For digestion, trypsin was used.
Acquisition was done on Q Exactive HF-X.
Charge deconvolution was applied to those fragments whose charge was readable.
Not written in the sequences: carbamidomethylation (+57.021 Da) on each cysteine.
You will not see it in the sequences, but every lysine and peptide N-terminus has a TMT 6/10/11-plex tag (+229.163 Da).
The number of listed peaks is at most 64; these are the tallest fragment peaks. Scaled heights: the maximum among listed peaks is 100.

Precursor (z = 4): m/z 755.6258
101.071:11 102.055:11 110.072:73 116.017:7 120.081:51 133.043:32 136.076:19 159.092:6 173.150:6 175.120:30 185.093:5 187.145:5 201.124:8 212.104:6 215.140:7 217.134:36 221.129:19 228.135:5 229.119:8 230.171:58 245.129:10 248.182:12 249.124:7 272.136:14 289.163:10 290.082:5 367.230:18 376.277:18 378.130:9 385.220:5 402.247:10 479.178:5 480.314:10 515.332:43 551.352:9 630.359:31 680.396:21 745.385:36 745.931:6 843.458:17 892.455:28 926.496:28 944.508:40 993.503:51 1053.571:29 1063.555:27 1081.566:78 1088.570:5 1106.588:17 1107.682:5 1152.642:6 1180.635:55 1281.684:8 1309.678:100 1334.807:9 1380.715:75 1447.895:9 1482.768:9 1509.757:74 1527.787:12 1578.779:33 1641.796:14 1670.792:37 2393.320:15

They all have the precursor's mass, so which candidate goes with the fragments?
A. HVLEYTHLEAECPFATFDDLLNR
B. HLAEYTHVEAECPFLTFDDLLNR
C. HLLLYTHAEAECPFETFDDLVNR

B, namely HLAEYTHVEAECPFLTFDDLLNR. The b and y ions that match come to 9 for A, 20 for B and 4 for C.

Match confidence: 0.99
Marked peaks:
1309.678: b9
1081.566: b7
1380.715: b10
1509.757: b11
110.072: Imm-H
230.171: whole tag
1180.635: b8
120.081: Imm-F
993.503: y8
515.332: y4
944.508: b6
217.134: internal PF-CO
745.385: y6
133.043: Imm-C(cam)
630.359: y5
175.120: y1
1053.571: a7
926.496: b6-H2O
892.455: y7
1063.555: b7-H2O
680.396: b4
136.076: Imm-Y
221.129: internal TF-CO
367.230: b1
1106.588: y9
843.458: b5
272.136: y2-NH3
102.055: Imm-E
402.247: y3
245.129: internal PF
480.314: b2
289.163: y2
378.130: internal FDD
551.352: b3
229.119: internal VE
1281.684: a9
201.124: internal VE-CO
215.140: internal LT
249.124: internal TF
1152.642: a8
290.082: internal EC
479.178: internal TFDD
385.220: y3-NH3
1088.570: y9-H2O
228.135: internal LN
187.145: internal LT-CO